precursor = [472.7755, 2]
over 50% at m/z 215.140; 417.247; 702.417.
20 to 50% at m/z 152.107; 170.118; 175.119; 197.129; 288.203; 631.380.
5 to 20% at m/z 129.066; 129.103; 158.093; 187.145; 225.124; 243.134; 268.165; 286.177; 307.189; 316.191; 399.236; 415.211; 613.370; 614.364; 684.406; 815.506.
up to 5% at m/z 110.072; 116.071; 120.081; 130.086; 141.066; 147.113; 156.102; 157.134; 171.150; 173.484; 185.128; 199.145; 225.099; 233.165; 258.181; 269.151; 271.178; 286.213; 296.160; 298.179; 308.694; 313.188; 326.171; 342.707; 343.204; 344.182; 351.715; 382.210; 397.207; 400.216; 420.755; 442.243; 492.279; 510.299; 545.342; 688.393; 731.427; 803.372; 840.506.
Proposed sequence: ELAK[+86.0368]EIR
Estimated probability: 0.90
Modified residues: hydroxyisobutyrylation on K4
Chemical formula: C41H73N11O14
Calculated mass: 943.5338 Da
Precursor mass error: +2.8 ppm
Matched intensity: 68%
Bonds covered: 6 of 6
Protein: Eukaryotic translation initiation factor 5 (Eif5, P59325)
Residues: 364-370
Organism: Mus musculus
Neutral mass: 943.536 Da
Fragment assignments: 702.417 y5 | 215.140 a2 | 417.247 y3 | 288.203 y2 | 631.380 y4 | 175.119 y1 | 613.370 y4-H2O | 684.406 y5-H2O | 243.134 b2 | 316.191 y4(2+) | 399.236 y3-H2O | 225.124 b2-H2O | 286.177 a3 | 307.189 y4-H2O(2+) | 158.093 y1-NH3 | 815.506 y6 | 351.715 y5(2+) | 342.707 y5-H2O(2+) | 271.178 y2-NH3 | 400.216 y3-NH3 | 344.182 int. K[+86.0368]E | 326.171 int. K[+86.0368]E-H2O | 157.134 int. LA-CO | 296.160 b3-H2O | 510.299 b4-H2O | 185.128 int. LA

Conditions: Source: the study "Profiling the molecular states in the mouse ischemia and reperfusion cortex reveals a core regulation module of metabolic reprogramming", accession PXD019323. The sample analysed here came from Mus musculus. The protease used was trypsin. MS/MS on Q Exactive Plus, fragmentation by HCD.